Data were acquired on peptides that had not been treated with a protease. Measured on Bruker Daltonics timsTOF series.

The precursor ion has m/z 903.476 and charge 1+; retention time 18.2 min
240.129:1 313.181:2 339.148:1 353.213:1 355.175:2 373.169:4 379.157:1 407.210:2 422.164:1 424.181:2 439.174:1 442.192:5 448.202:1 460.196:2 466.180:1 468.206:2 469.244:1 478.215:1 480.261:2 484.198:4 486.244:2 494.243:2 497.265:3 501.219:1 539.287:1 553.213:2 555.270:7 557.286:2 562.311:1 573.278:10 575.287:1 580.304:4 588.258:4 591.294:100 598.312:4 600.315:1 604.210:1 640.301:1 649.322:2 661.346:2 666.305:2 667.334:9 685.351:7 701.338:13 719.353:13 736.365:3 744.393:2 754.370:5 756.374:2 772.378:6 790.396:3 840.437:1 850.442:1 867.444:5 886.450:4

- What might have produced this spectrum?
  {"IAQPSTSSL": 0.99}

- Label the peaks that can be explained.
    313.181 b(3)
  373.169 int. PSTS
  407.210 y(4)
  460.196 int. PSTSS
  494.243 y(5)
  497.265 b(5)
  573.278 y(6)-18
  580.304 b(6)-18
  591.294 y(6)
  598.312 b(6)
  667.334 b(7)-18
  685.351 b(7)
  701.338 y(7)-18
  719.353 y(7)
  744.393 a(8)
  754.370 b(8)-18
  772.378 b(8)
  790.396 y(8)
  886.450 p-17

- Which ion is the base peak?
  Ion y(6) is the peak at m/z 591.294: the last 6 residues (PSTSSL), charge 1+.

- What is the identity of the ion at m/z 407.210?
  The identity of the m/z 407.210 peak is y(4): the last 4 residues (TSSL), charge 1+.